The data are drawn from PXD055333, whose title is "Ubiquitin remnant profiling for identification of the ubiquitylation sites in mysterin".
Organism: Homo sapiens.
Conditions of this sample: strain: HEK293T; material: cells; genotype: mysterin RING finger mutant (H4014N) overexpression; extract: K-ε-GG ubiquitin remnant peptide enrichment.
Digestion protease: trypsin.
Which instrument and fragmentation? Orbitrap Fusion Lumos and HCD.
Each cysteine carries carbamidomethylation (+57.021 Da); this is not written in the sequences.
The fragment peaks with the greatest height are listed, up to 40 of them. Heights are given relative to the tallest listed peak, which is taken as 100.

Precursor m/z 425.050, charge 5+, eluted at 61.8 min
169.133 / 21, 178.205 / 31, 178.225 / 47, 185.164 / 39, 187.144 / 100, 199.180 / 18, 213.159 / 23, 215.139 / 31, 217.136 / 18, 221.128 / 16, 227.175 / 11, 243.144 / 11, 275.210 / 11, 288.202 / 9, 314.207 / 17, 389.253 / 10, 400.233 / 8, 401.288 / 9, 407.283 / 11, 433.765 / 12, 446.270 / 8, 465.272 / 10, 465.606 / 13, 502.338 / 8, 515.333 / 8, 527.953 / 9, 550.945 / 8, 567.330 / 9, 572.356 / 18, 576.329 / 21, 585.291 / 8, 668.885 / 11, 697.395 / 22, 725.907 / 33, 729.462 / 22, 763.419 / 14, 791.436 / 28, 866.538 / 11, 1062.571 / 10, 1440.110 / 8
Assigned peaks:
185.164: int LV-CO
187.144: a2
199.180: int LL-CO
213.159: int LV
215.139: b2
227.175: int LL
243.144: int NK
275.210: y2
314.207: b3
389.253: y3
433.765: y8^2
465.272: y12^3
465.606: y12^3 isotope
502.338: y4
527.953: y14^3
567.330: y11-H2O^2
576.329: y11^2
697.395: y12^2
725.907: y13^2
729.462: y7
791.436: y14^2
Proposed peptide: TLVLLMGK[GG]EGVHGGLINKK
Match confidence: almost certain
Modifications: a diglycine remnant of ubiquitin on K8 | Intensity explained: 63% | Bonds covered: 11 of 18 | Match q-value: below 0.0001 | Species: Homo sapiens | Observed mass: 2120.214 Da | Residues the ladder does not order: T1-L2, E9-V11, G13-L15